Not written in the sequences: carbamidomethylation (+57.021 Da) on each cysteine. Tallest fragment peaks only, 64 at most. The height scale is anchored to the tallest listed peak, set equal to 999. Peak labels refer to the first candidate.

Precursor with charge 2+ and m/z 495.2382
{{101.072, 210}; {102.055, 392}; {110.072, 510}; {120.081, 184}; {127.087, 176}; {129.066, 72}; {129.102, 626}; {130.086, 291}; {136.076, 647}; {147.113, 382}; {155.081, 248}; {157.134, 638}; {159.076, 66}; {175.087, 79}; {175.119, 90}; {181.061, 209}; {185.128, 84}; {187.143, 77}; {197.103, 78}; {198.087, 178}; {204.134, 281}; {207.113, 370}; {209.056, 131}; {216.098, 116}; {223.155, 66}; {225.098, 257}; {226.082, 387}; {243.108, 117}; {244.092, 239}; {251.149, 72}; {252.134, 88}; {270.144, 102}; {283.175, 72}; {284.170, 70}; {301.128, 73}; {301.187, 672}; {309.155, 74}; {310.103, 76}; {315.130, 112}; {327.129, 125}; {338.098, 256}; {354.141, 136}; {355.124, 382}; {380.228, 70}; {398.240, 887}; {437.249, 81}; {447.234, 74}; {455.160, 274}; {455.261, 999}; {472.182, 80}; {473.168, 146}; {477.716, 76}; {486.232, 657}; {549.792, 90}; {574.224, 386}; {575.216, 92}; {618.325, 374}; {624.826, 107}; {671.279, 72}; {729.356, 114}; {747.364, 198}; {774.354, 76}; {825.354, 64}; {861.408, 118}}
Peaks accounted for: 101.072: a1 | 102.055: imm. E | 127.087: internal GP-CO | 129.102: y1-H2O | 130.086: y1-NH3 | 136.076: imm. Y | 147.113: y1 | 155.081: internal GP | 204.134: y2 | 216.098: internal NE-CO | 225.098: b2-H2O | 226.082: b2-NH3 | 243.108: b2 | 244.092: internal NE | 252.134: internal GPP | 283.175: y3-H2O | 301.187: y3 | 309.155: internal GPPG | 354.141: b3-H2O | 355.124: b3-NH3 | 380.228: y4-H2O | 398.240: y4 | 455.261: y5 | 486.232: precursor-H2O²⁺ | 574.224: b5-H2O | 618.325: y6 | 671.279: b6-H2O | 729.356: y7-H2O | 747.364: y7 | 825.354: b8-H2O | 861.408: y8
Possible identities:
1) QNEYGPPGK (0.99)
Molecular formula: C43H64N12O15
Explained intensity: 67%
Bonds covered: 8 of 8
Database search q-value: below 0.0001
Protein match: Calcium-activated chloride channel regulator 4 (CLCA4, Q14CN2)
Location: 143-151
Species: Homo sapiens
Measured neutral mass: 988.462 Da

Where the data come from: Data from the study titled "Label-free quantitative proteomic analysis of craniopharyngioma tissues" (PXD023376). Species of origin: Homo sapiens. Sample conditions: material: tumor tissue; clinical group: papillary craniopharyngioma. Protease used: trypsin. The spectra come from Q Exactive Plus, and fragmentation was by HCD.